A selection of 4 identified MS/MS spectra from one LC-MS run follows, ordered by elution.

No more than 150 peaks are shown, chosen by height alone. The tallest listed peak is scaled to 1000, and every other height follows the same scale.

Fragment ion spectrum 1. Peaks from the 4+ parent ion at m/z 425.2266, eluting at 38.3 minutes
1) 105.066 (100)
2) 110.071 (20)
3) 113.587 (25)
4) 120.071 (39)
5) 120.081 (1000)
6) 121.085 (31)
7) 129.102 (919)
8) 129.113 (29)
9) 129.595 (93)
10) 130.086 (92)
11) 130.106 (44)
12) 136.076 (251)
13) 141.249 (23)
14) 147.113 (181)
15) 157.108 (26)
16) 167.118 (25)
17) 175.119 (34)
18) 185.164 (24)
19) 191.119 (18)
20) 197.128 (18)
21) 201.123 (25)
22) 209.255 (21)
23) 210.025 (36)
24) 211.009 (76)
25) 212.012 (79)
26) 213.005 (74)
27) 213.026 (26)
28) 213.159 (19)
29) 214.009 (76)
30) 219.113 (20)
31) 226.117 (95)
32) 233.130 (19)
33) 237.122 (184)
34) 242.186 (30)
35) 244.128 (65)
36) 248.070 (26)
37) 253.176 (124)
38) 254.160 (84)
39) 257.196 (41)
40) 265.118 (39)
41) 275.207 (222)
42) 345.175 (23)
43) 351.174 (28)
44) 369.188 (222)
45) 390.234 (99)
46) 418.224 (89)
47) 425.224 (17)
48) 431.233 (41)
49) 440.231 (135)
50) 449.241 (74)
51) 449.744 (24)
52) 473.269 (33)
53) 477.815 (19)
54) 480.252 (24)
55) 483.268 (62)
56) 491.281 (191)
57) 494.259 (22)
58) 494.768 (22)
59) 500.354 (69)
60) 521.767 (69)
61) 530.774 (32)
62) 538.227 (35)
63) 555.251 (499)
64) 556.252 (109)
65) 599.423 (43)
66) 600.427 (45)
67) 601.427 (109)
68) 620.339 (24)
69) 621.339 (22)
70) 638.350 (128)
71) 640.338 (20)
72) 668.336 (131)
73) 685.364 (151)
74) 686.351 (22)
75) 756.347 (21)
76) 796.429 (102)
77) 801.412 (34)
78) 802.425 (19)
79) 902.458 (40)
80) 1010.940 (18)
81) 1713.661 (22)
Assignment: RPDADLKTYFTDKK
Estimated confidence: confident
Modified residues: none; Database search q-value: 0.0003; Measured neutral mass: 1696.877 Da
Annotation:
ion	m/z
y1	147.113
y2	275.207
y3	390.234
y4	491.281
y5	638.350
y6	801.412
y7	902.458
b2	254.160
b3	369.188
b5	555.251
b6	668.336
b7	796.429
b8 2+	449.241
b9 2+	530.774
y1-H2O	129.102
y1-NH3	130.086
y2-H2O	257.196
y2-NH3 2+	129.595
y4-H2O	473.269
y5-H2O	620.339
b3-H2O	351.174
b5-NH3	538.227
b9-H2O 2+	521.767
a1	129.113
a6	640.338
precursor 4+	425.224
internal-TY-CO	237.122
internal-LK	242.186
internal-DK	244.128
internal-TY	265.118
internal-TDK	345.175
immonium F	120.081
immonium Y	136.076
immonium F isotope	121.085
b8 2+ isotope	449.744
b5 isotope	556.252

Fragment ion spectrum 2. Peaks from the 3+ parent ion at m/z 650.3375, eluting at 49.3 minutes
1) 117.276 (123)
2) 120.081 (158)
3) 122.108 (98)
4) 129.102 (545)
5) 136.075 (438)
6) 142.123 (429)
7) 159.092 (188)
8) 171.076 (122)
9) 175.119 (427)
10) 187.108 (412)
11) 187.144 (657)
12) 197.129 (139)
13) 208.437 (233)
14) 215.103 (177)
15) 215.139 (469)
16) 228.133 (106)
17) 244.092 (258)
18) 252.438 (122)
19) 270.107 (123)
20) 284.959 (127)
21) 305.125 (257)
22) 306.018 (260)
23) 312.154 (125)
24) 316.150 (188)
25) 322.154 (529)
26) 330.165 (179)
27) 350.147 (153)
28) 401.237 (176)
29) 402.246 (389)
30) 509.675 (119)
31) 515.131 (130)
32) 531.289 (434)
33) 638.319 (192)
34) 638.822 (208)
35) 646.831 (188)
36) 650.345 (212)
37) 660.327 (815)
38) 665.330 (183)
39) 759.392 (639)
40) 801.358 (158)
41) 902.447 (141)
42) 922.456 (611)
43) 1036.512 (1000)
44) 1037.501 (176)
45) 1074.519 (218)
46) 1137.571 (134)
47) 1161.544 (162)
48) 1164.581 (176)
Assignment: ITDVLDQKNYVEELNR
Estimated confidence: confident
Modified residues: none; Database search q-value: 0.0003; Measured neutral mass: 1947.991 Da
Annotation:
ion	m/z
y1	175.119
y3	402.246
y4	531.289
y5	660.327
y6	759.392
y7	922.456
y8	1036.512
y9	1164.581
y10 2+	646.831
b2	215.139
b3	330.165
y5-NH3 2+	322.154
y10-NH3 2+	638.319
b2-H2O	197.129
b3-H2O	312.154
a2	187.144
internal-DV-CO	187.108
internal-DV	215.103
internal-LN	228.133
internal-DQ	244.092
internal-TDV	316.150
immonium Y	136.075
y10-NH3 2+ isotope	638.822

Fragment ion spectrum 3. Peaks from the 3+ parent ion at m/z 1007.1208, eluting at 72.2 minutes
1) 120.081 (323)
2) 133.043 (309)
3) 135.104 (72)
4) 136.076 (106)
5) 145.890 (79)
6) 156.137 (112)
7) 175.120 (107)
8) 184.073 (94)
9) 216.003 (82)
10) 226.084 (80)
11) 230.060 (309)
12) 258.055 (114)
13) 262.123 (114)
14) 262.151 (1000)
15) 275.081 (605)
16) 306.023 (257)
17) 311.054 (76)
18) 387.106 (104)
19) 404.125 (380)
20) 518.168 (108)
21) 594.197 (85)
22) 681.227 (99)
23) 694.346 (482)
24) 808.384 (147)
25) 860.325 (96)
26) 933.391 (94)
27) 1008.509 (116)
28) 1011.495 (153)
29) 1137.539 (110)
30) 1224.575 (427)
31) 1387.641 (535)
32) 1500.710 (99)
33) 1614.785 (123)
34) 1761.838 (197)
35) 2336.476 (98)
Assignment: C(cam)NENYTTDFIFNLYSEEGKGIFDSR
Estimated confidence: confident
Modified residues: carbamidomethylation on C1; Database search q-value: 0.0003; Measured neutral mass: 3018.341 Da
Annotation:
ion	m/z
y1	175.120
y2	262.151
y6	694.346
y10	1137.539
y11	1224.575
y12	1387.641
y13	1500.710
y14	1614.785
y15	1761.838
y17 2+	1011.495
b2	275.081
b3	404.125
b4	518.168
b5	681.227
b2-NH3	258.055
a1	133.043
immonium F	120.081
immonium Y	136.076

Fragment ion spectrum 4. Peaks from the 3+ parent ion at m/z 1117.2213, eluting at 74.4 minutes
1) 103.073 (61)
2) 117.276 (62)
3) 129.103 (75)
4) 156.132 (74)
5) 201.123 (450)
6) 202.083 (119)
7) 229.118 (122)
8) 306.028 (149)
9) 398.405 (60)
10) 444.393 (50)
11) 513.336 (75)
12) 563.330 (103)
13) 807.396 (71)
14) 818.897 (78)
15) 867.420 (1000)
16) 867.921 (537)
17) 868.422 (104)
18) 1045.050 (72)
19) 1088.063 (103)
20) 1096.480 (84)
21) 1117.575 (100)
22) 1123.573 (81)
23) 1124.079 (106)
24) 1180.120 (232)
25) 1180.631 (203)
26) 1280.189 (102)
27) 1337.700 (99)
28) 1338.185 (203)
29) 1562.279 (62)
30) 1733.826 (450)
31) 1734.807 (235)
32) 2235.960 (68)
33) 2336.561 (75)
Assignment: DLNSDMDSILASLKLPPKSEVSSDEDIQFR
Estimated confidence: fairly confident
Modified residues: none; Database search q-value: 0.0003; Measured neutral mass: 3348.642 Da
Annotation:
ion	m/z
y4	563.330
y6	807.396
y9	1096.480
y14 2+	818.897
y15	1733.826
y15 2+	867.420
y19 2+	1088.063
y20 2+	1123.573
y21 2+	1180.120
y23 2+	1280.189
y24 2+	1337.700
b2	229.118
a2	201.123
internal-NS	202.083
y15 2+ isotope	867.921
y15 2+ 2nd isotope	868.422
y20 2+ isotope	1124.079
y21 2+ isotope	1180.631

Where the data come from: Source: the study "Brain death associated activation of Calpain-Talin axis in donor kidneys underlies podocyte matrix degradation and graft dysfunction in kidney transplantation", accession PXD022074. The sample was prepared from Homo sapiens. Conditions of this sample: run type: fraction series; material: kidney cortex biopsy, pooled; fraction: gel slice 09. enzyme=trypsin. Analysis was carried out on Q Exactive HF.